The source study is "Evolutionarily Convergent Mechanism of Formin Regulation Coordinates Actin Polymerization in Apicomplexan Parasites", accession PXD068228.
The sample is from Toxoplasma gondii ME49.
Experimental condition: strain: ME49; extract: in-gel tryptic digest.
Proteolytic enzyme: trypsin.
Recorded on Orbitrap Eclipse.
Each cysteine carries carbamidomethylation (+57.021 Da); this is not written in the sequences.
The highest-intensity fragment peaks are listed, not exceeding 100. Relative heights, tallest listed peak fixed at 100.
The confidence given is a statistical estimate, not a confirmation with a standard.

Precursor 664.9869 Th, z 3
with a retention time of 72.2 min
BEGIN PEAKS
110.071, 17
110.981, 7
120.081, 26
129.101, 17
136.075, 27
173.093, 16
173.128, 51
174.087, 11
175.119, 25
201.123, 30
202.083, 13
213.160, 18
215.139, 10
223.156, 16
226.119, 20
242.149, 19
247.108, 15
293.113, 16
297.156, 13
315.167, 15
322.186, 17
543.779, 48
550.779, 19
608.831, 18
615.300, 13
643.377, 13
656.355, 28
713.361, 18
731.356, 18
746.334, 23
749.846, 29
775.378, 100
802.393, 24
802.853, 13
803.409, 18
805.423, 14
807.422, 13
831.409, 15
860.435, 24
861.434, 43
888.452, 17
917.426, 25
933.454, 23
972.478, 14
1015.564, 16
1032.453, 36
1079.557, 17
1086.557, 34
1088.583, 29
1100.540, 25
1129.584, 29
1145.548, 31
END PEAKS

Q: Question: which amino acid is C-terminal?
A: Arginine, symbol R.

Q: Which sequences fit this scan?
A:
1. NSIQYELLDDANTGHFR [0.99]

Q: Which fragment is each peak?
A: 110.071 = imm(H), 120.081 = imm(F), 136.075 = imm(Y), 174.087 = a2, 175.119 = y1, 202.083 = b2, 297.156 = b3-H2O, 315.167 = b3, 322.186 = y2, 713.361 = y6-H2O, 731.356 = y6, 802.393 = y7, 917.426 = y8, 1032.453 = y9, 1145.548 = y10

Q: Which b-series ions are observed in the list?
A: b2 and b3.

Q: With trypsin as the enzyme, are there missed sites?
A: No missed sites.

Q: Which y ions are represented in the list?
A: y1, y2, y6, y7, y8, y9 and y10.